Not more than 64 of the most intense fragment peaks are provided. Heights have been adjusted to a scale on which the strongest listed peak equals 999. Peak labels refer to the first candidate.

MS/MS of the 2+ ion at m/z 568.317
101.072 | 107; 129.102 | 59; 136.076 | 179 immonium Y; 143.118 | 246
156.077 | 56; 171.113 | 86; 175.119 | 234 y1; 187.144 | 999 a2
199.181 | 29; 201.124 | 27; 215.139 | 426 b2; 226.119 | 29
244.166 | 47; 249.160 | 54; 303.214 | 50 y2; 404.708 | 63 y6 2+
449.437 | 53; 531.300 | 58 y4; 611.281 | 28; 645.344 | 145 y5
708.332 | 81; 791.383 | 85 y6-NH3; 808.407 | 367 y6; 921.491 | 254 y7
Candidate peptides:
1) TLIYNNNKR, probability 99%
Modifications: none
Formula: C49H82N16O15
Matched intensity: 76%
Cleavages seen: 6 of 8
Protein: Immmunoglobulin lambda light chain variable region (IGL, A0A0A1E9B4)
Residues the ladder does not order: T1-L2

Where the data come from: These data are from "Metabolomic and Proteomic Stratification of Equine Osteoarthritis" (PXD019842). Organism: Equus caballus. Recorded for this sample: material: synovial fluid; extract: native (no depletion). Digestion enzyme: trypsin. The data come from Q Exactive.